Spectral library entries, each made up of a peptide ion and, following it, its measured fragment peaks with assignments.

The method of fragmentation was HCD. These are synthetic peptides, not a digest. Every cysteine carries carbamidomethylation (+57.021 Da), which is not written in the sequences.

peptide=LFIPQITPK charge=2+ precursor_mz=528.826
115.087 2;
120.081 30 immonium F;
129.102 2 y1-H2O;
130.086 1 y1-NH3;
147.113 4 y1;
183.149 1 internal IP-CO;
198.124 4 internal PQ-CO;
211.144 1 internal IP;
215.139 1 internal IT;
226.119 33 internal PQ;
226.154 3 y2-H2O;
233.165 100 a2;
242.150 1 internal QI;
244.166 18 y2;
261.160 66 b2;
301.188 4;
311.207 2;
325.187 1 internal QIT-H2O;
327.166 2;
327.204 1 y3-H2O;
333.695 2 y6-NH3^2;
339.203 25 internal IPQ;
342.208 21 y6^2;
343.198 1 internal QIT;
345.213 18 y3;
371.193 2;
395.228 1;
396.220 3;
405.213 1;
412.255 4;
414.270 1;
422.239 14;
424.292 1;
440.248 29 internal PQIT;
452.288 2 internal IPQI;
458.297 8 y4;
525.341 1;
535.324 2;
537.304 1 internal PQITP;
553.335 5;
568.347 1 y5-H2O;
569.330 3 y5-NH3;
586.356 6 y5;
639.382 3;
648.370 2;
665.399 4 y6-H2O;
683.409 72 y6;
727.367 1;
778.481 1 y7-H2O;
796.493 13 y7;
943.562 3 y8
Probability: 99%